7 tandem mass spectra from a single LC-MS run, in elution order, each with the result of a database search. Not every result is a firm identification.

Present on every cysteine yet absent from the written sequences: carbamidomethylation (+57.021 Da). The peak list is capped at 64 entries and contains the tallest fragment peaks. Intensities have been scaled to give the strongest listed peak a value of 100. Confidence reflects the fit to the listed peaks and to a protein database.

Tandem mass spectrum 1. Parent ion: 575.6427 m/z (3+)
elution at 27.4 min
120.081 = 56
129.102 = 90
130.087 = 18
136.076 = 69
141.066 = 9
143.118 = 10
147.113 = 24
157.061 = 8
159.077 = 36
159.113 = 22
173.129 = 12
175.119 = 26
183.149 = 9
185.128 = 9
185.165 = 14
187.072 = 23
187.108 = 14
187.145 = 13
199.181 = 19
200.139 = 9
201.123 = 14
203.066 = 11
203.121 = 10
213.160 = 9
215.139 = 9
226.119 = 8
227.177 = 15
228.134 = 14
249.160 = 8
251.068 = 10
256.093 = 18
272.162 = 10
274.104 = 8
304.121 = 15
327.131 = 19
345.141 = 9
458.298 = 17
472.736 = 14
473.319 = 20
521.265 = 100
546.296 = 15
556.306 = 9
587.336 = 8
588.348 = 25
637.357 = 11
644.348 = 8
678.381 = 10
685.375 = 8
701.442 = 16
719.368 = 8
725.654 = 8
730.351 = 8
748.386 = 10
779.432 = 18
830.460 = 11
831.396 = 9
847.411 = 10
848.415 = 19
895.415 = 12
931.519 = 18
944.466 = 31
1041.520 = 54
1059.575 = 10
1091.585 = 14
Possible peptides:
1. DASAILLPPGEEEQKK, fairly high, 90%
Modified residues: none; Formula: C75H125N19O27
Ions assigned: 129.102 (y1-H2O), 130.087 (y1-NH3), 147.113 (y1), 159.077 (a2), 187.072 (b2), 256.093 (b3-H2O), 272.162 (internal SAI), 274.104 (b3), 327.131 (b4-H2O), 345.141 (b4), 472.736 (y8++), 521.265 (y9++), 847.411 (y7), 944.466 (y8), 1041.520 (y9)
Probably mixed in: SDTM(ox)TLQTEIDGLKR/3 at m/z 575.29, with 175.119 (y1), 203.066 (b2), 473.319 (y4), 588.348 (y5), 931.519 (y8), 1059.575 (y9)

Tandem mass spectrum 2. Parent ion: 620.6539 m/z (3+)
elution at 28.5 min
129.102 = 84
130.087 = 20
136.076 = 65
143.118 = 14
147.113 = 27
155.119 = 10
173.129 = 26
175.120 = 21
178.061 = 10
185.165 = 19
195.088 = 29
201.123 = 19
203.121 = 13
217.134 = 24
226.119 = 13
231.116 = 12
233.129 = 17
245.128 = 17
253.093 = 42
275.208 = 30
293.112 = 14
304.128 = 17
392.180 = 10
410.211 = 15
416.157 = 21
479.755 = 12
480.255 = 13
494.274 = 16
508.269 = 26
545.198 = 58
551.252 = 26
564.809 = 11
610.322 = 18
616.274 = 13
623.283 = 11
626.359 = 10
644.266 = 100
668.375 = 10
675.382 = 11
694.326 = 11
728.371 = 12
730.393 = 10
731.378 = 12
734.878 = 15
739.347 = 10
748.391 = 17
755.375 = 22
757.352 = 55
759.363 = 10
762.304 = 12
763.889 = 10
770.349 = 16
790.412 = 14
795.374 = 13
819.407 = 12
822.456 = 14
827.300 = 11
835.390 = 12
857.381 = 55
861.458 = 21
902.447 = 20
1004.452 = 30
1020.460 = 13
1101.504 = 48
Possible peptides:
1. SIFHGVNFPADGPVM(ox)KK, high, 99%
Modified residues: oxidation on M15; Formula: C85H130N22O23S
Ions assigned: 129.102 (y1-H2O), 130.087 (y1-NH3), 147.113 (y1), 173.129 (a2), 201.123 (b2), 275.208 (y2), 479.755 (y9++), 480.255 (y9++ iso1), 675.382 (y6), 755.375 (b7), 790.412 (y7), 861.458 (y8), 902.447 (b8)
Probably mixed in: DHYEVIPFSCGYDKK/3 at m/z 619.95, with 253.093 (b2), 416.157 (b3), 545.198 (b4), 610.322 (y5), 644.266 (b5), 757.352 (b6), 770.349 (y6), 857.381 (y7), 1004.452 (y8), 1101.504 (y9)

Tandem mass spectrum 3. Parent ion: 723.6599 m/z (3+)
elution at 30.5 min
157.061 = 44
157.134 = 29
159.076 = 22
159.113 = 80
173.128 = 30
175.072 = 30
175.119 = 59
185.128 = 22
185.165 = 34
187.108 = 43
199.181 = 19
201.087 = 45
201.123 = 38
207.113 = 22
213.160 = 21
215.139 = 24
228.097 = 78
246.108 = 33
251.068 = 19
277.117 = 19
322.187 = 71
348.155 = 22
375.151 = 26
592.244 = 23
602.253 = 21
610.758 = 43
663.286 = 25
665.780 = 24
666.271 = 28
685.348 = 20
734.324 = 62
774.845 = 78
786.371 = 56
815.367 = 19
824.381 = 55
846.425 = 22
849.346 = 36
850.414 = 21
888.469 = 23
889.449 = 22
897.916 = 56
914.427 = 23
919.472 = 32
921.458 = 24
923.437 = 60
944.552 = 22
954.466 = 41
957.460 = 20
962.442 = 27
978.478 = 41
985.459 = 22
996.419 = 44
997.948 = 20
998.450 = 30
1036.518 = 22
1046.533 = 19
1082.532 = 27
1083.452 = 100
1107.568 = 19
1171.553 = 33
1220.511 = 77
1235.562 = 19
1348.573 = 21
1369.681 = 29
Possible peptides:
1. SSAEFVSLQHSFDAACQER, high, 99%
Modified residues: only the fixed ones; Formula: C91H137N27O33S
Ions assigned: 157.061 (b2-H2O), 159.076 (internal SA), 159.113 (internal VS-CO), 173.128 (internal SL-CO), 175.072 (b2), 175.119 (y1), 187.108 (internal VS), 201.087 (internal AE), 201.123 (internal SL), 228.097 (b3-H2O), 246.108 (b3), 277.117 (internal EF), 348.155 (internal AEF), 375.151 (b4), 592.244 (y4), 610.758 (y10++), 663.286 (y5), 665.780 (y11-H2O++), 666.271 (y11-NH3++), 734.324 (y6), 774.845 (y13++), 824.381 (y14++), 849.346 (y7), 897.916 (y15++), 962.442 (y16++), 996.419 (y8), 1083.452 (y9), 1220.511 (y10), 1348.573 (y11)

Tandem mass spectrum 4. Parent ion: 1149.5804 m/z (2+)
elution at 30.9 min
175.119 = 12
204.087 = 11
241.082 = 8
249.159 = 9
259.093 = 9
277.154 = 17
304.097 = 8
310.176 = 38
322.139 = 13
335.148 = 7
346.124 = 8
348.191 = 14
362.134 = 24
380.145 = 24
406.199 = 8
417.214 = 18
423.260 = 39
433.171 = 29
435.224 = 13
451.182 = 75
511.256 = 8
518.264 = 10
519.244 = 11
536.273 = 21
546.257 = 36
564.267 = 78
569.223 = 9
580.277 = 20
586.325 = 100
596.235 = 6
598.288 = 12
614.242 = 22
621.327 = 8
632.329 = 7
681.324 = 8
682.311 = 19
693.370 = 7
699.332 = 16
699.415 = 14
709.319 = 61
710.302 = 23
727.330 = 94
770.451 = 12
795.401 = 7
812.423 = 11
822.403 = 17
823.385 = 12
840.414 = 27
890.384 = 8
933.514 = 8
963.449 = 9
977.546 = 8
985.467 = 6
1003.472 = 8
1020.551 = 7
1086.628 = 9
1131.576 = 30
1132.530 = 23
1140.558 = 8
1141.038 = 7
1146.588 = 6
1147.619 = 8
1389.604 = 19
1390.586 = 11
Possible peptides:
1. AHVTGEALLSLQDPSTDM(ox)AAVR, low, 55%
2. M(ox)LERECGKVSAASLVAYIER, very low, 10%
3. AH(ox)VTGEALLSLQDPSTDMAAVR, very low, 5%
4. other, very low, 30%
Ions assigned (first sequence): 175.119 (y1), 963.449 (y9), 1140.558 (precursor-H2O++), 1141.038 (precursor-NH3++), 1389.604 (y13-NH3)

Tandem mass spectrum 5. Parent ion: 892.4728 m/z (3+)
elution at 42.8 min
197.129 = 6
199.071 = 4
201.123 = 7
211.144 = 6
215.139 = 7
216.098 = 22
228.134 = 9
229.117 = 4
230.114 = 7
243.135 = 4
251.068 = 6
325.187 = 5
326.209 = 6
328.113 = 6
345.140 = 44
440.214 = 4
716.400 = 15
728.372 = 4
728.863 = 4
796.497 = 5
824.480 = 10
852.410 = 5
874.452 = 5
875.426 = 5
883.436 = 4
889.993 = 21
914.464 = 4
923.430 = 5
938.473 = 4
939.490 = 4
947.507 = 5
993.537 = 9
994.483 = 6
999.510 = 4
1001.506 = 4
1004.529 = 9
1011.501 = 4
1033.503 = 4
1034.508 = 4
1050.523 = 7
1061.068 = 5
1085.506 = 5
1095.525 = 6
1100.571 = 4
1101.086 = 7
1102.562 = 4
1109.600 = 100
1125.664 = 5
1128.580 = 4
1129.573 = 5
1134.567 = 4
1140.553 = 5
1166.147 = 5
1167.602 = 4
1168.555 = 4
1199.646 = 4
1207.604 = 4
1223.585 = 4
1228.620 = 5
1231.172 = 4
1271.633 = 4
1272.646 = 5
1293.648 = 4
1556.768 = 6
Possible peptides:
1. TNEIPLNDMPSMRPAVLPLPSINR, fairly high, 90%
Modified residues: none; Formula: C116H195N33O35S2
Ions assigned: 199.071 (b2-NH3), 201.123 (internal SI), 211.144 (internal IP), 215.139 (internal EI-CO), 216.098 (b2), 228.134 (internal LN), 243.135 (internal EI), 325.187 (internal PLN), 328.113 (b3-NH3), 345.140 (b3), 440.214 (b4-H2O), 824.480 (y15++), 875.426 (b16-NH3++), 889.993 (y16++), 947.507 (y17++), 1004.529 (y18++), 1061.068 (y19++), 1101.086 (y20-NH3++), 1109.600 (y20++), 1128.580 (b21-H2O++), 1166.147 (y21++)

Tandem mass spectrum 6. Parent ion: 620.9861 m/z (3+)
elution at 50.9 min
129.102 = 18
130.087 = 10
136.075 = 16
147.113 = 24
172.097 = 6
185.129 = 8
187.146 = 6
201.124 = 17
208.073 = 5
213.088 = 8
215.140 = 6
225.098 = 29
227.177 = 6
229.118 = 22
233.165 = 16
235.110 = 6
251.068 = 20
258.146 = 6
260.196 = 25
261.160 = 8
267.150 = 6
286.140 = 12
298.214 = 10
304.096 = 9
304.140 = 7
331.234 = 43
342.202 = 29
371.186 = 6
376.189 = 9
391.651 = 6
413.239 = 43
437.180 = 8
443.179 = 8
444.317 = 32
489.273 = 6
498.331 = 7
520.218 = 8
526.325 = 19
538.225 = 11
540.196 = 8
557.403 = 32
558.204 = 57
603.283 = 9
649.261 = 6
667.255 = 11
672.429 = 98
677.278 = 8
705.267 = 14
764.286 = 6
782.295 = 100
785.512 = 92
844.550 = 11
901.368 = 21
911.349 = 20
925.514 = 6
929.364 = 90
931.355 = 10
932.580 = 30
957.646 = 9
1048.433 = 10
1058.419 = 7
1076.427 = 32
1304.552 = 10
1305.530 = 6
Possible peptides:
1. SHPDTEDFFLDIIALK, high, 99%
Modified residues: none; Formula: C86H129N19O27
Ions assigned: 129.102 (y1-H2O), 130.087 (y1-NH3), 147.113 (y1), 185.129 (internal IA), 201.124 (internal LD-CO), 213.088 (internal PD), 225.098 (b2), 227.177 (internal II), 229.118 (internal LD), 233.165 (internal FL-CO), 260.196 (y2), 261.160 (internal FL), 298.214 (internal IIA), 304.140 (b3-H2O), 331.234 (y3), 342.202 (internal LDI), 376.189 (internal FLD), 391.651 (b7++), 413.239 (internal DIIA), 437.180 (b4), 443.179 (internal PDTE), 444.317 (y4), 489.273 (internal FLDI), 520.218 (b5-H2O), 538.225 (b5), 557.403 (y5), 558.204 (internal PDTED), 649.261 (b6-H2O), 672.429 (y6), 705.267 (internal PDTEDF), 764.286 (b7-H2O), 782.295 (b7), 785.512 (y7), 901.368 (a8), 911.349 (b8-H2O), 929.364 (b8), 932.580 (y8), 1048.433 (a9), 1058.419 (b9-H2O), 1076.427 (b9), 1304.552 (b11)

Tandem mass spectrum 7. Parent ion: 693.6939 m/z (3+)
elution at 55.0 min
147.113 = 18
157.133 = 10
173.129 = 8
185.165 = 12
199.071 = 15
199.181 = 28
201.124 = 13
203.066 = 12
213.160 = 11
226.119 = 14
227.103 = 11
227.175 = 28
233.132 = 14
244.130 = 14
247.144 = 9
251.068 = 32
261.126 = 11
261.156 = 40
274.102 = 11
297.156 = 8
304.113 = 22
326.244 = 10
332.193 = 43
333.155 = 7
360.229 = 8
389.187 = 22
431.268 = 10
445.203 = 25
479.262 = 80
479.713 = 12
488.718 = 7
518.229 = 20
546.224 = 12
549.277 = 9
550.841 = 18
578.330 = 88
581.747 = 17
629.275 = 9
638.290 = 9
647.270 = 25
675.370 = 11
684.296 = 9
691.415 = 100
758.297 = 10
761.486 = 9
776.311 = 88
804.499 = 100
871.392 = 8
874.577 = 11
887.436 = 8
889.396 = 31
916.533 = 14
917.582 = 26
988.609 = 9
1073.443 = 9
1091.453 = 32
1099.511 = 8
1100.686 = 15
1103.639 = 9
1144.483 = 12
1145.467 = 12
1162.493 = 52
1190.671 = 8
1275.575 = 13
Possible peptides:
1. M(ox)LQEEELSDAILLVFANK, high, 99%
Modified residues: oxidation on M1; Formula: C92H151N21O31S
Ions assigned: 147.113 (y1), 173.129 (internal LS-CO), 185.165 (internal LV-CO), 199.181 (internal IL-CO), 201.124 (internal LS), 203.066 (internal SD), 213.160 (internal LV), 227.175 (internal IL), 233.132 (a2), 244.130 (y2-NH3), 247.144 (internal VF), 261.126 (b2), 261.156 (y2), 274.102 (internal SDA), 326.244 (internal LLV), 332.193 (y3), 333.155 (internal FAN), 360.229 (internal LVF), 389.187 (b3), 431.268 (internal LVFA), 479.262 (y4), 518.229 (b4), 578.330 (y5), 647.270 (b5), 691.415 (y6), 758.297 (b6-H2O), 776.311 (b6), 804.499 (y7), 871.392 (b7-H2O), 889.396 (b7), 917.582 (y8), 988.609 (y9), 1073.443 (b9-H2O), 1091.453 (b9), 1103.639 (y10), 1144.483 (b10-H2O), 1145.467 (b10-NH3), 1162.493 (b10), 1190.671 (y11), 1275.575 (b11)

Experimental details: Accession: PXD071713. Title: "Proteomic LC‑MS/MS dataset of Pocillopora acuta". The sample was prepared from Pocillopora acuta. The sample: material: whole larvae (pool of 10); time: planula larva. Digestion of the proteins employed trypsin. Recorded with HCD fragmentation (instrument: Q Exactive HF).